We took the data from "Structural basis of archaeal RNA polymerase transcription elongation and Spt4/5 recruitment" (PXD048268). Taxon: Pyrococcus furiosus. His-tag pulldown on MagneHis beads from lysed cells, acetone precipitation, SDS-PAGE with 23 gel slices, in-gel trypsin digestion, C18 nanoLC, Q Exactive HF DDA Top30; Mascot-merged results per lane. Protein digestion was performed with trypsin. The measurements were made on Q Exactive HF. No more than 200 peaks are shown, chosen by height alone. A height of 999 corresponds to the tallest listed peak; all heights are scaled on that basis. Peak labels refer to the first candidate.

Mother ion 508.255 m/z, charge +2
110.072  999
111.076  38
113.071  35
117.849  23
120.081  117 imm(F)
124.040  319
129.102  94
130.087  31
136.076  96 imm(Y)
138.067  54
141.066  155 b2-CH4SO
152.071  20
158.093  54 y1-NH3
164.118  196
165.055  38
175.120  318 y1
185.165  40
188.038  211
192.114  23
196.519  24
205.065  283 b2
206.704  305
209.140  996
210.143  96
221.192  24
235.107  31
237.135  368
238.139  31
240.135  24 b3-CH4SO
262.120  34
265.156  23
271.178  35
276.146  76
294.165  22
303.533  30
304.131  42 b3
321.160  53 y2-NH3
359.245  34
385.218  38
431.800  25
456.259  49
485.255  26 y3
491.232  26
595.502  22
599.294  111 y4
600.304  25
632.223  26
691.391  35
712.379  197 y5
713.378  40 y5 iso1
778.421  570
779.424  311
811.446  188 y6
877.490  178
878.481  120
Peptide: GM(ox)VINFYR
Conf.: confident
Cleavages seen: 5 of 7
From protein: Probable Brix domain-containing ribosomal biogenesis protein (PF2010, Q8TZI2)
Species: Pyrococcus furiosus
Precursor neutral mass: 1014.495 Da
Residues whose order the peaks leave open: G1-M2, F6-Y7